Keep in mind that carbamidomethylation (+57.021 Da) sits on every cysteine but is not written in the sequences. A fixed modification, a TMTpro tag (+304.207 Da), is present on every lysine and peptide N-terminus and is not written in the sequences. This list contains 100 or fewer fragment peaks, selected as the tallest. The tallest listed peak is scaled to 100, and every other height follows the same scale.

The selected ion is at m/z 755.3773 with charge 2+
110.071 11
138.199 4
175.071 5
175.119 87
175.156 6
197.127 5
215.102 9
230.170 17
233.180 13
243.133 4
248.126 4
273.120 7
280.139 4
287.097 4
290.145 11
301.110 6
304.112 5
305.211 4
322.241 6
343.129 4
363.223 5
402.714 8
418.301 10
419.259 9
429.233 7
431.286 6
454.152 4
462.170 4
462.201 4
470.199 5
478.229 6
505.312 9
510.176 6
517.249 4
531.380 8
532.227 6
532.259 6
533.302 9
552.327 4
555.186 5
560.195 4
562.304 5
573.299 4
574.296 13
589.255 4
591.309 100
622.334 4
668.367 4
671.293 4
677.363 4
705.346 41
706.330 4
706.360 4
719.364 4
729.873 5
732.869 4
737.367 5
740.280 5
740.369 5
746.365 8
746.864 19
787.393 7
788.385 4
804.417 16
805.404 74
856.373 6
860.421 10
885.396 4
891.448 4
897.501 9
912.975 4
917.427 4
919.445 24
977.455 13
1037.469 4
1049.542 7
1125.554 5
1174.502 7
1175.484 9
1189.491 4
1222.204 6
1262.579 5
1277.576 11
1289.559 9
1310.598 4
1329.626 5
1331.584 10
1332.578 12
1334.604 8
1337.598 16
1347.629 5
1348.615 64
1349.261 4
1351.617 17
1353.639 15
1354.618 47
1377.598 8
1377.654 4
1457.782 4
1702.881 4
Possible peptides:
#1 NNGDVDLTSDR (confidence 0.99)
Mods: only the fixed ones
Formula: C54[13C]7H101N17[15N]2O25
Error: +0.6 ppm
Intensity explained: 45%
Precursor neutral mass: 1508.740 Da
Cleavage: one end was not made by the enzyme
Order not fixed by the main ion series: G3-D4, T8-S9
Fragment ions:
m/z 175.119: y1
m/z 290.145: y2
m/z 478.229: y4
m/z 591.309: y5
m/z 706.330: y6
m/z 805.404: y7
m/z 977.455: y9
m/z 419.259: b1
m/z 533.302: b2
m/z 705.346: b4
m/z 804.417: b5
m/z 919.445: b6
m/z 273.120: y2-NH3
m/z 788.385: y7-NH3
m/z 573.299: b3-NH3
m/z 787.393: b5-NH3
m/z 505.312: a2
m/z 891.448: a6
m/z 746.365: precursor-H2O^2
m/z 746.864: precursor-NH3^2
m/z 215.102: int(DV)
m/z 287.097: int(NGD)
m/z 304.112: int(TSD)
m/z 429.233: int(VDLT)
m/z 305.211: tag ion

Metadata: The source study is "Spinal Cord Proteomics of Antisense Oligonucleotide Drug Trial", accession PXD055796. The sample derives from Homo sapiens. Recorded for this sample: run type: fraction series; material: spinal cord tissue; extract: high-pH reversed-phase peptide fraction; fraction: 24. Proteins were subjected to digestion with trypsin. Data were collected with HCD fragmentation on Orbitrap Astral.